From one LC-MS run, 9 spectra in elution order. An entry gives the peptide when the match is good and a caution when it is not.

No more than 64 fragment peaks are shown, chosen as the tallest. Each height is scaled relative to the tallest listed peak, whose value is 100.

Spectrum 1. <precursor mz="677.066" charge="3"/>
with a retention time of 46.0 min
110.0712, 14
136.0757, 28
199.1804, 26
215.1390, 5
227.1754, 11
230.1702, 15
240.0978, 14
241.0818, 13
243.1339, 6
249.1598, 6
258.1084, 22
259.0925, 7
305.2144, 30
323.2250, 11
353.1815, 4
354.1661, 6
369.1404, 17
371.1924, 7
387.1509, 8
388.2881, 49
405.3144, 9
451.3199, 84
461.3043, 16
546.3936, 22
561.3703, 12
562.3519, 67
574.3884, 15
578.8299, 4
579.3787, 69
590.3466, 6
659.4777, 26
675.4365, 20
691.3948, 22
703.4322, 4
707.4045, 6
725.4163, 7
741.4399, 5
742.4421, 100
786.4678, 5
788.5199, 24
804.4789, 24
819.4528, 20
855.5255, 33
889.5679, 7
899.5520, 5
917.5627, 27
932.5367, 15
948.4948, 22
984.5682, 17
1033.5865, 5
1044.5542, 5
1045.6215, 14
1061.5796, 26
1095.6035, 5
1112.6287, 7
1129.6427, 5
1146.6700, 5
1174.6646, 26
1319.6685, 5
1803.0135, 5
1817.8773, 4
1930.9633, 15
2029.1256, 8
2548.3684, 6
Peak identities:
y1: 451.3199
y2: 579.3787
y3: 742.4421
y4: 855.5255
y5: 984.5682
y6: 1112.6287
y9: 1803.0135
b2: 227.1754
b3: 659.4777
b4: 788.5199
b5: 917.5627
b6: 1045.6215
b7: 1174.6646
y2-H2O: 561.3703
y2-NH3: 562.3519
y3-NH3: 725.4163
y6-NH3: 1095.6035
b5-H2O: 899.5520
b7-H2O²⁺: 578.8299
a2: 199.1804
a5: 889.5679
a7: 1146.6700
internal EL-CO: 215.1390
internal EQ-H2O: 240.0978
internal EE-H2O: 241.0818
internal EL: 243.1339
internal EQ: 258.1084
internal EE: 259.0925
internal QEL-H2O: 353.1815
internal EEQ-H2O: 369.1404
internal QEL: 371.1924
internal EEQ: 387.1509
internal LK[TMTpro]: 546.3936
internal LK[TMTpro]E: 675.4365
internal K[TMTpro]EE: 691.3948
internal LK[TMTpro]EE: 804.4789
internal K[TMTpro]EEQ: 819.4528
immonium Y: 136.0757
whole tag: 305.2144
Sequence: ILK[TMTpro]EEQELYQK[TMTpro] (confidence 0.99)
Share of listed intensity explained: 75%
Bond coverage: 9 of 10
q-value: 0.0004
Precursor neutral mass: 2028.176 Da

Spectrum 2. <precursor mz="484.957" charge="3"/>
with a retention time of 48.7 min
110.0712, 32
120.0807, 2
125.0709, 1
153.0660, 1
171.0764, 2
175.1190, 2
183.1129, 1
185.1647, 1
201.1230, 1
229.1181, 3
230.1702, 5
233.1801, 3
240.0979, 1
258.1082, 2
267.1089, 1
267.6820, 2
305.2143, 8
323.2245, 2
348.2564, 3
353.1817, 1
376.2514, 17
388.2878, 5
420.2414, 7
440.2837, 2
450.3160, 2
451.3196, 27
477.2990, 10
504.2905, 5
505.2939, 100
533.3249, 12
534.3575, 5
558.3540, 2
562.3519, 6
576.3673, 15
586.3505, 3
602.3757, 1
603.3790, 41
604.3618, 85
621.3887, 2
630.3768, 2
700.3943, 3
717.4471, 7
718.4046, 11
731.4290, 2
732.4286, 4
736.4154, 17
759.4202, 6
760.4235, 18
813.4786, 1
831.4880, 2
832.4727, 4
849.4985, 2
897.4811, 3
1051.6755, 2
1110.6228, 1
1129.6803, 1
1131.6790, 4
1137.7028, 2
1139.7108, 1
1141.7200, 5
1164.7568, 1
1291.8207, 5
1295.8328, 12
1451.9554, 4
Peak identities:
y1: 451.3196
y2: 534.3575
y2²⁺: 267.6820
y3: 621.3887
y4: 736.4154
y5: 849.4985
b1: 376.2514
b2: 505.2939
b3: 604.3618
b4: 717.4471
b5: 832.4727
y3-H2O: 603.3790
y4-H2O: 718.4046
y5-H2O: 831.4880
b3-H2O: 586.3505
a1: 348.2564
a2: 477.2990
a3: 576.3673
internal ST[Dehydrated]-H2O: 153.0660
internal ST[Dehydrated]: 171.0764
internal EV-CO: 201.1230
internal EV: 229.1181
whole tag: 305.2143
Sequence: [TMTpro]-AEVLDST[Dehydrated]K[TMTpro] (confidence 0.90)
Share of listed intensity explained: 68%
Bond coverage: 7 of 7
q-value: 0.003
Precursor neutral mass: 1451.849 Da

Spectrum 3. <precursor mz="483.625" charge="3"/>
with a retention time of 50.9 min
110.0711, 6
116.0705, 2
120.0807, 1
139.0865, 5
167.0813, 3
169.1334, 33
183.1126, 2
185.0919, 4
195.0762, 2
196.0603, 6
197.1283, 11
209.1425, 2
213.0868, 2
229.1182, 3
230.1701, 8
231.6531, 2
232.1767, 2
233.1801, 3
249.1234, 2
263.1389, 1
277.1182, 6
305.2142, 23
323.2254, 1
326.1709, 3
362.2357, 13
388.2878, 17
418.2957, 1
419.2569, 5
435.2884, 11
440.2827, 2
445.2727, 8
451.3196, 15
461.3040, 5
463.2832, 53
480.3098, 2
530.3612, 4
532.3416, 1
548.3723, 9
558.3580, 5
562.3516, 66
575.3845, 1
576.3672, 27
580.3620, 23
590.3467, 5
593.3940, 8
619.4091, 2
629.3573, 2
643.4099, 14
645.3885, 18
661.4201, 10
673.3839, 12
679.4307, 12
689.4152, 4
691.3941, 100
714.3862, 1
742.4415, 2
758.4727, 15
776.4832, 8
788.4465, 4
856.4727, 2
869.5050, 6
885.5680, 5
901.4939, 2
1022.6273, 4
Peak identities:
y1: 451.3196
y2: 580.3620
y3: 679.4307
y4: 776.4832
b1: 362.2357
b2: 463.2832
b3: 576.3672
b4: 673.3839
b6: 869.5050
y2-H2O: 562.3516
y3-H2O: 661.4201
y4-H2O: 758.4727
y5-NH3: 856.4727
b2-H2O: 445.2727
b3-H2O: 558.3580
a2: 435.2884
a3: 548.3723
a4: 645.3885
internal D[Dehydrated]P-CO: 167.0813
internal PV-CO: 169.1334
internal D[Dehydrated]P: 195.0762
internal PV: 197.1283
internal VE: 229.1182
internal PVE: 326.1709
whole tag: 305.2142
Sequence: [TMTpro]-GTLD[Dehydrated]PVEK[TMTpro] (confidence 0.65); [TMTpro]-GTLDPVE[Dehydrated]K[TMTpro] (confidence 0.10); another sequence or form (confidence 0.25)
Positional isomers that this scan does not fully resolve.
Precursor neutral mass: 1447.853 Da

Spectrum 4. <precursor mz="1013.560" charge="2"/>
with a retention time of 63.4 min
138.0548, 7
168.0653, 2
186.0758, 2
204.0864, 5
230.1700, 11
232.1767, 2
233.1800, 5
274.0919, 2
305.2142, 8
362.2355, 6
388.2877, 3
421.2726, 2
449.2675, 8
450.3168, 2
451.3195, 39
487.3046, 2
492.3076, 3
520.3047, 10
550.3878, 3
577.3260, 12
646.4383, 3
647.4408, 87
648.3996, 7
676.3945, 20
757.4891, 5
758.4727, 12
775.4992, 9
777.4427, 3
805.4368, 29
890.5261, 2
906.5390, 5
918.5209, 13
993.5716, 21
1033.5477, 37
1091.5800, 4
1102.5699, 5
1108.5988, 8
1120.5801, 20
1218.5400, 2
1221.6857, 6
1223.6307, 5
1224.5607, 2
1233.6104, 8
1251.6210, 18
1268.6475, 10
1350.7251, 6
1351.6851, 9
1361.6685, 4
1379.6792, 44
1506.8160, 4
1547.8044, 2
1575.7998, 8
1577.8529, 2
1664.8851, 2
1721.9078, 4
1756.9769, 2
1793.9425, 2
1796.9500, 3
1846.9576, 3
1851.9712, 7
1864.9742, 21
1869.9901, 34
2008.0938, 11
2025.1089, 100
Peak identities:
y1: 451.3195
y2: 550.3878
y3: 647.4408
y4: 775.4992
y5: 906.5390
y6: 993.5716
y7: 1108.5988
y8: 1221.6857
y9: 1350.7251
y11: 1506.8160
y12: 1577.8529
y13: 1664.8851
b1: 362.2355
b2: 449.2675
b3: 520.3047
b4: 577.3260
b5: 676.3945
b6: 805.4368
b7: 918.5209
b8: 1033.5477
b9: 1120.5801
b10: 1251.6210
b11: 1379.6792
b13: 1575.7998
y4-H2O: 757.4891
y4-NH3: 758.4727
y7-NH3: 1091.5800
b9-H2O: 1102.5699
b10-H2O: 1233.6104
b11-H2O: 1361.6685
a2: 421.2726
a3: 492.3076
a5: 648.3996
a6: 777.4427
a7: 890.5261
a10: 1223.6307
a11: 1351.6851
a13: 1547.8044
whole tag: 305.2142
Sequence: [TMTpro]-GSAGVELN[Deamidated]SMQPVK[TMTpro] (confidence 0.99)
Share of listed intensity explained: 67%
Bond coverage: 13 of 13
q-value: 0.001
Precursor neutral mass: 2025.105 Da

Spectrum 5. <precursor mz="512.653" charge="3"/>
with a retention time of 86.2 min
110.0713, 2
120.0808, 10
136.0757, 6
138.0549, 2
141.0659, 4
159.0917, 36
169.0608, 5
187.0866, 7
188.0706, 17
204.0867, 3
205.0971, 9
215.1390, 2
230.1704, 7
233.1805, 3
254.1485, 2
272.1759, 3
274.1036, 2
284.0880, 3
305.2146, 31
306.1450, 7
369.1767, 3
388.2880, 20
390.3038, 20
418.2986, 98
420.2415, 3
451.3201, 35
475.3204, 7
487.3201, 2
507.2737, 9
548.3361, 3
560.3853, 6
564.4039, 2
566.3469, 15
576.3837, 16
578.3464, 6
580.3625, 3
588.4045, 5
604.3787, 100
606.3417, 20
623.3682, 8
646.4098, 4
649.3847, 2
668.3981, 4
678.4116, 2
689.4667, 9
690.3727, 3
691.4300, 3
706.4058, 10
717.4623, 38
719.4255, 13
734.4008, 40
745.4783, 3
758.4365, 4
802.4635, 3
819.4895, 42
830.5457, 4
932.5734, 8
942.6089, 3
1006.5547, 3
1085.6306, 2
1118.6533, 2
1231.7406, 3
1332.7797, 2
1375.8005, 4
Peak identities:
y1: 451.3201
y2: 566.3469
y3: 623.3682
y4: 706.4058
y5: 819.4895
y6: 932.5734
y7: 1118.6533
b1: 418.2986
b2: 604.3787
b3: 717.4623
b4: 830.5457
b7: 1085.6306
y2-H2O: 548.3361
y3-NH3: 606.3417
y5-NH3: 802.4635
a1: 390.3038
a2: 576.3837
a3: 689.4667
internal T[Dehydrated]G: 141.0659
internal LT[Dehydrated]G: 254.1485
internal LT[Dehydrated]GD: 369.1767
immonium W: 159.0917
whole tag: 305.2146
Sequence: [TMTpro]-IWILT[Dehydrated]GDK[TMTpro] (confidence 0.90)
Share of listed intensity explained: 67%
Bond coverage: 7 of 7
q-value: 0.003
Precursor neutral mass: 1534.937 Da

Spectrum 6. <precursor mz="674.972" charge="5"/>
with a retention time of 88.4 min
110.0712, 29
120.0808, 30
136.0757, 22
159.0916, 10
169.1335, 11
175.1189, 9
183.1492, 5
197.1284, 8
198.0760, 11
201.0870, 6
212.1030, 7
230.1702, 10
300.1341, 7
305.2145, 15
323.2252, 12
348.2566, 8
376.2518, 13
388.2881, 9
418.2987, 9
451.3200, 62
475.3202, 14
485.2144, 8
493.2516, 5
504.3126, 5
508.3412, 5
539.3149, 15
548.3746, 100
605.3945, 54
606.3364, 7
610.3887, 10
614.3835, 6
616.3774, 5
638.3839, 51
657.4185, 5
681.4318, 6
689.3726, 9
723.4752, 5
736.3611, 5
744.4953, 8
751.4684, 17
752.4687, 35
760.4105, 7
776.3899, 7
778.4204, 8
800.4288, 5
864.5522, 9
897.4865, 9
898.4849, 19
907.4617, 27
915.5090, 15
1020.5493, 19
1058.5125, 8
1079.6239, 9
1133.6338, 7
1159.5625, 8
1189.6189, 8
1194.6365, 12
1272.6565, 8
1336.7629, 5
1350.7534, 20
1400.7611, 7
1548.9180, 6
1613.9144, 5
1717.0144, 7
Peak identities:
y1: 451.3200
y2: 548.3746
y4: 744.4953
b5: 493.2516
b6: 606.3364
b8: 778.4204
b9: 907.4617
b10: 1020.5493
b11: 1133.6338
b7-H2O: 689.3726
b8-H2O: 760.4105
immonium H: 110.0712
whole tag: 305.2145
Sequence: HGLANLTAELLQQGANPNLQTEEALPVPK[TMTpro] (confidence 0.90)
Share of listed intensity explained: 34%
Bond coverage: 9 of 28
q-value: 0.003
Precursor neutral mass: 3369.824 Da

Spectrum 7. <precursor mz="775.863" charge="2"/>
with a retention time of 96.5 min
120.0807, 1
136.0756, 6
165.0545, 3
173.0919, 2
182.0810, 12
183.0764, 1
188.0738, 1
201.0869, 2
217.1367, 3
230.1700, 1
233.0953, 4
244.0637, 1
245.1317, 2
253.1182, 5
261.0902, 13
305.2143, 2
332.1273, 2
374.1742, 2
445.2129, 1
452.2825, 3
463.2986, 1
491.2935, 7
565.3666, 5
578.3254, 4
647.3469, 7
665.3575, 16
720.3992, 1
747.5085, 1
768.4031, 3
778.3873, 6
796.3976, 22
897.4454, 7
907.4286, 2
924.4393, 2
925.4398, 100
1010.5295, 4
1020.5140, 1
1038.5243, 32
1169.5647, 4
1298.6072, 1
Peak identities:
y1: 182.0810
y2: 253.1182
b1: 491.2935
b2: 578.3254
b4: 796.3976
b5: 925.4398
b6: 1038.5243
b7: 1169.5647
b8: 1298.6072
b4-H2O: 778.3873
b5-H2O: 907.4286
b6-H2O: 1020.5140
a1: 463.2986
a4: 768.4031
a5: 897.4454
a6: 1010.5295
internal EA-CO: 173.0919
internal EA-H2O: 183.0764
internal EA: 201.0869
internal IM-CO: 217.1367
internal ME-CO: 233.0953
internal IM: 245.1317
internal ME: 261.0902
internal MEA: 332.1273
internal EIM: 374.1742
internal IMEA: 445.2129
immonium Y: 136.0756
whole tag: 305.2143
Sequence: [TMTpro]-WSAM[Oxidation]EIMEAY (confidence 0.70); [TMTpro]-W[Oxidation]SAMEIMEAY (confidence 0.30)
Positional isomers that this scan does not fully resolve.
Precursor neutral mass: 1549.711 Da

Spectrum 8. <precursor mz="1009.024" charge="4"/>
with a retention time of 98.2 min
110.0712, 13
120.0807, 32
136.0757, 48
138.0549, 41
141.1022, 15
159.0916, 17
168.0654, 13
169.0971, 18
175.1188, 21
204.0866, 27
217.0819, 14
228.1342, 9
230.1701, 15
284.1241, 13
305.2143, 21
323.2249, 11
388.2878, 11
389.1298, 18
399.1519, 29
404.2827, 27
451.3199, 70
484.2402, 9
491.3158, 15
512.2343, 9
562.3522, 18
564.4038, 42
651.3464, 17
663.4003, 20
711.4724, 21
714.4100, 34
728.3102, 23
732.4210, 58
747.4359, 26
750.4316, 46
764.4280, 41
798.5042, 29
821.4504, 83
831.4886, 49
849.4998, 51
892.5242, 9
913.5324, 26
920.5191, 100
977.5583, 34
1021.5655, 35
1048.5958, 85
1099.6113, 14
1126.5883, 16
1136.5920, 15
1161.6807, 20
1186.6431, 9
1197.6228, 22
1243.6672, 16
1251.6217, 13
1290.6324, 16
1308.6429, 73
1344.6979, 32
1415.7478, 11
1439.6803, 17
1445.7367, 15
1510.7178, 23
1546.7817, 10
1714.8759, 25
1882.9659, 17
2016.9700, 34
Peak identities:
y1: 451.3199
y2: 564.4038
y3: 711.4724
y4: 798.5042
y5: 913.5324
y6: 1099.6113
y7: 1186.6431
y8: 1243.6672
y10: 1415.7478
b1: 404.2827
y13-H2O: 1714.8759
immonium H: 110.0712
immonium F: 120.0807
immonium W: 159.0916
whole tag: 305.2143
Sequence: [TMTpro]-VGVLSGHDNRVSC[Carbamidomethyl]LGVTADGM[Oxidation]AVATGSWDSFLK[TMTpro] via the M+2 peak (confidence 0.85); another sequence or form (confidence 0.15)
Share of listed intensity explained: 21%
Bond coverage: 10 of 32
Precursor neutral mass: 4032.067 Da (M+2 peak)

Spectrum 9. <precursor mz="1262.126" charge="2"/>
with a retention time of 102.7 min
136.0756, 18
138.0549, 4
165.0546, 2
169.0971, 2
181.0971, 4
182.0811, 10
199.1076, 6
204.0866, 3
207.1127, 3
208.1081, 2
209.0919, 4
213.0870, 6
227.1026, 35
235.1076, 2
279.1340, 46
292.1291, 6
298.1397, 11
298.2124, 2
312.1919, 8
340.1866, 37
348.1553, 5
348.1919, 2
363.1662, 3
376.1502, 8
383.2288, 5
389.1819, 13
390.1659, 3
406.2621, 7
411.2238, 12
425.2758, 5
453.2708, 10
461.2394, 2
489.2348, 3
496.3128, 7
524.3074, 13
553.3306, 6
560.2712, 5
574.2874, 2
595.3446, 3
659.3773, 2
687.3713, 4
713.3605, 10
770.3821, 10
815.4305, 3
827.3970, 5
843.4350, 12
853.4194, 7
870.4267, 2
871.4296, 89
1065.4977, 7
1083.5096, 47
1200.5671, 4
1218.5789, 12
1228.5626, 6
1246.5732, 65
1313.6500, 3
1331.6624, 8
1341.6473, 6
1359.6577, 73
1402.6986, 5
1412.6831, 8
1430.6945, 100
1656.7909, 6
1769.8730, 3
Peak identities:
y1: 182.0811
y2: 279.1340
b1: 406.2621
b2: 553.3306
b3: 713.3605
b4: 770.3821
b5: 871.4296
b7: 1083.5096
b8: 1246.5732
b9: 1359.6577
b10: 1430.6945
b12: 1656.7909
b13: 1769.8730
y3-H2O: 389.1819
y3-NH3: 390.1659
b5-H2O: 853.4194
b7-H2O: 1065.4977
b8-H2O: 1228.5626
b9-H2O: 1341.6473
b10-H2O: 1412.6831
a5: 843.4350
a8: 1218.5789
a9: 1331.6624
a10: 1402.6986
internal AP: 169.0971
internal TP-H2O: 181.0971
internal TP: 199.1076
internal AY-CO: 207.1127
internal PE-H2O: 209.0919
internal PD: 213.0870
internal PE: 227.1026
internal AY: 235.1076
internal YQ: 292.1291
internal APE: 298.1397
internal IIA: 298.2124
internal PEI: 340.1866
internal YIA: 348.1919
internal AYQ: 363.1662
internal PDY: 376.1502
internal IAPE: 411.2238
internal PEII: 453.2708
internal PDYI: 489.2348
internal PEIIA: 524.3074
internal PDYIA: 560.2712
internal PEIIAY: 687.3713
immonium Y: 136.0756
Sequence: [TMTpro]-TFC[Carbamidomethyl]GTPDYIAPEIIAYQPY (confidence 0.99)
Share of listed intensity explained: 92%
Bond coverage: 13 of 18
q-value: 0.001
Precursor neutral mass: 2522.237 Da

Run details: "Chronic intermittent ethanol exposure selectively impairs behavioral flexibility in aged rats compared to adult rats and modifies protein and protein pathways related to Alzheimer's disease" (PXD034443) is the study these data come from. This sample is of Rattus norvegicus origin. Recorded for this sample: material: hippocampus; time: young adult (8 weeks old at start); tmt mix: ethanol gavage and water gavage rats; fraction: 23. Digest: trypsin. Source instrument: Q Exactive HF.